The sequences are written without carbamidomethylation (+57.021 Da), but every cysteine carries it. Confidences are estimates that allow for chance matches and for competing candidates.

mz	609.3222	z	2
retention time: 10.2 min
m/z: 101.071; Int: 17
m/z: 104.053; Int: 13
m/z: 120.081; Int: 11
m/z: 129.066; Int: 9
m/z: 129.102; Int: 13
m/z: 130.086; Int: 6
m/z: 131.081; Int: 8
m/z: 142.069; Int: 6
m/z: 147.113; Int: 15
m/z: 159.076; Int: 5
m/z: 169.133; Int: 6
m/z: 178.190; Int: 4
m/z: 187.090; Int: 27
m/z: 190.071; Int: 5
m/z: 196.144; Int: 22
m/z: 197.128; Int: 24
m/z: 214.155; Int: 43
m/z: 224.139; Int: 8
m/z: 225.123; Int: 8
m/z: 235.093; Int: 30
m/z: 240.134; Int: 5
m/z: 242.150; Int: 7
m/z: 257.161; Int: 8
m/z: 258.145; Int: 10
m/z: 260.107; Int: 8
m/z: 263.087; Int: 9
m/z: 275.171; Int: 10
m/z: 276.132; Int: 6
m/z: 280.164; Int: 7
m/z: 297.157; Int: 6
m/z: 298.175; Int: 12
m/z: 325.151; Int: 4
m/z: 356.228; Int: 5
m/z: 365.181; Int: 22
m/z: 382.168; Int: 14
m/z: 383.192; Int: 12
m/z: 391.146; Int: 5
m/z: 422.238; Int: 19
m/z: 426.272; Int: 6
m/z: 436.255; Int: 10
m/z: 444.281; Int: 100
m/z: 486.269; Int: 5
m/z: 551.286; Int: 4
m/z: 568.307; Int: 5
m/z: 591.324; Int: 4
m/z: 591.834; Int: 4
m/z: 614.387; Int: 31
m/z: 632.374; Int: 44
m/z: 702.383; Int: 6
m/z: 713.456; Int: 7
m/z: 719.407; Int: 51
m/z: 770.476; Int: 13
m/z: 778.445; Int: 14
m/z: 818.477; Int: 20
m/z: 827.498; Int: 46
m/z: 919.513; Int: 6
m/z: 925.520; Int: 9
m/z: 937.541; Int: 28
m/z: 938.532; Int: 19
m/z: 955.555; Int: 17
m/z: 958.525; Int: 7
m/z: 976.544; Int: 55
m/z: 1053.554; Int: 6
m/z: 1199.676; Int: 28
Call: MMQGGVGIPSIK
Confidence in the match: near certain, 99%
Modifications: none
Monoisotopic mass: 1216.6308 Da
Mass error: -0.8 ppm
Measured neutral mass: 1216.630 Da
Stretches of unproven order: G7-I8, P9-I11
Assigned peaks: 147.113: y(1) | 444.281: y(4) | 614.387: y(6) | 713.456: y(7) | 770.476: y(8) | 827.498: y(9) | 955.555: y(10) | 263.087: b(2) | 391.146: b(3) | 129.102: y(1)-H2O | 130.086: y(1)-NH3 | 426.272: y(4)-H2O | 937.541: y(10)-H2O | 938.532: y(10)-NH3 | 235.093: a(2) | 280.164: internal-IPS-H2O | 298.175: internal-IPS | 101.071: Imm-Q | 104.053: Imm-M

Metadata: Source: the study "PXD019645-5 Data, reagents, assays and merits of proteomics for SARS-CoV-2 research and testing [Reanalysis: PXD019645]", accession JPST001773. Proteins were digested with trypsin. Spectra from Orbitrap Fusion Lumos.